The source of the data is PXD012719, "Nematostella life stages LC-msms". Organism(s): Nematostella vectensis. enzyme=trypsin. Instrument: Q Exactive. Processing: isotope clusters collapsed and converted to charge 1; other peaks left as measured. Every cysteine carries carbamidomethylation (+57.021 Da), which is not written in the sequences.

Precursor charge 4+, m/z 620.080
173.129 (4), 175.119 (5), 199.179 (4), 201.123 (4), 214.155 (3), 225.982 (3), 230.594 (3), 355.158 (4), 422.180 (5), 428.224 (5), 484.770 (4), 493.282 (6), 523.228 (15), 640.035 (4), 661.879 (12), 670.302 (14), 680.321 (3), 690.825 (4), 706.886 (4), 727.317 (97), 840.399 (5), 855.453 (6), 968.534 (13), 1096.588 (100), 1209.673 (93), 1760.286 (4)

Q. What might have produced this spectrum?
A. ADAHHPLLIQLILDSLGFTCSR
Reliability: secure
Alternative assignments: -

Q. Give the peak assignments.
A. 175.119 y1, 422.180 y3, 523.228 y4, 670.302 y5, 727.317 y6, 840.399 y7, 855.453 b8, 428.224 b8²⁺, 968.534 b9, 484.770 b9²⁺, 1096.588 b10, 1209.673 b11, 661.879 b12²⁺, 355.158 y6-H2O²⁺, 173.129 internal-SL-CO, 201.123 internal-SL

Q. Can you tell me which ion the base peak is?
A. The annotation at m/z 1096.588 is b10, which stands for the first 10 residues (ADAHHPLLIQ), charge 1+.

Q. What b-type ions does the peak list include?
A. b8, b9, b10, b11 and b12.

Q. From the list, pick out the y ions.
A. y1, y3, y4, y5, y6 and y7.